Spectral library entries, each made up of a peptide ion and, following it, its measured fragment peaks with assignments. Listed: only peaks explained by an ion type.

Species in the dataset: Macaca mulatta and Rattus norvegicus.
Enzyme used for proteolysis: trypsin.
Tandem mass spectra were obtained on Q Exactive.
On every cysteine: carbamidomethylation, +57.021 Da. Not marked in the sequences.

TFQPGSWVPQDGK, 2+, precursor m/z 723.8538
101.071; 36 imm(Q)
120.081; 36 imm(F)
129.102; 48 y1-H2O+
130.086; 12 y1-NH3+
147.112; 20 y1+
155.081; 4 PG internal
204.134; 3 y2+
221.128; 41 a2+
226.118; 12 QP internal
249.123; 15 b2+
276.136; 4 FQ internal
319.160; 11 y3+
341.147; 4 PQD internal
377.182; 4 b3+
428.193; 8 PGSW internal
526.265; 4 y5-H2O+
527.259; 12 PGSWV internal
544.272; 100 y5+
590.789; 12 y11-H2O++
643.340; 14 y6+
973.468; 3 y9+
1070.520; 40 y10+
Reliability: 0.99

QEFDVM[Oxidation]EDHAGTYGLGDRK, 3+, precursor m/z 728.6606
230.112; 52 a2+
240.098; 48 b2-H2O+
258.108; 55 b2+
303.213; 43 y2+
475.258; 70 y4+
502.192; 41 b4-H2O+
503.176; 56 b4-NH3+
587.796; 39 y11++
645.368; 83 y6+
751.349; 21 y14-CH4SO++
783.347; 25 y14++
808.432; 48 y7+
909.461; 23 y8+
966.494; 100 y9+
1037.534; 81 y10+
Reliability: 0.99

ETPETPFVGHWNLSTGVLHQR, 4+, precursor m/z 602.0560
171.112; 6 TP-CO internal
175.118; 23 y1+
195.086; 9 GH internal
199.107; 69 TP internal
203.101; 31 a2+
213.086; 30 b2-H2O+
217.132; 24 PF-CO internal
220.621; 17 y3++
227.101; 100 PE internal
231.095; 22 b2+
245.127; 21 PF internal
277.162; 20 y4++
300.154; 11 a3+
303.176; 28 y2+
310.139; 19 b3-H2O+
328.148; 69 b3+
346.173; 9 TPF internal
355.206; 9 y6++
381.167; 8 GHW internal
440.234; 67 y3+
538.277; 13 PFVGH internal
553.318; 71 y4+
616.655; 18 y16+++
650.344; 10 y17+++
652.386; 11 y5+
655.844; 11 y11++
709.406; 62 y6+
724.371; 16 y12++
752.888; 22 y13++
802.425; 18 y14++
810.454; 54 y7+
875.955; 14 y15++
897.485; 67 y8+
924.480; 33 y16++
975.003; 12 y17++
1010.568; 21 y9+
1124.615; 31 y10+
1310.694; 22 y11+
1504.755; 7 y13+
Reliability: 0.99

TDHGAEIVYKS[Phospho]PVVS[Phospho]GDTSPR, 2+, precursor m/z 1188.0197
175.119; 8 y1+
201.086; 8 AE internal
272.170; 40 y2+
354.140; 8 b3+
366.138; 11 VVS[Phospho] internal
411.160; 7 b4+
442.237; 8 y4-H2O+
460.249; 61 y4+
482.196; 22 b5+
611.242; 45 b6+
632.295; 23 y6+
701.314; 36 y7-H3PO4+
706.316; 9 b7-H2O+
724.322; 68 b7+
799.298; 11 y7+
800.385; 17 y8-H3PO4+
805.383; 10 b8-H2O+
823.391; 63 b8+
986.454; 49 b9+
996.511; 100 y10-H3PO4+
1030.991; 22 y19-H3PO4++
1094.485; 25 y10+
1114.540; 42 b10+
1139.038; 41 precursor-H3PO4++
1163.507; 27 y11-H3PO4+
1183.562; 21 b11-H3PO4+
1454.662; 18 y13-H3PO4+
1553.727; 12 y14-H3PO4+
Reliability: 0.95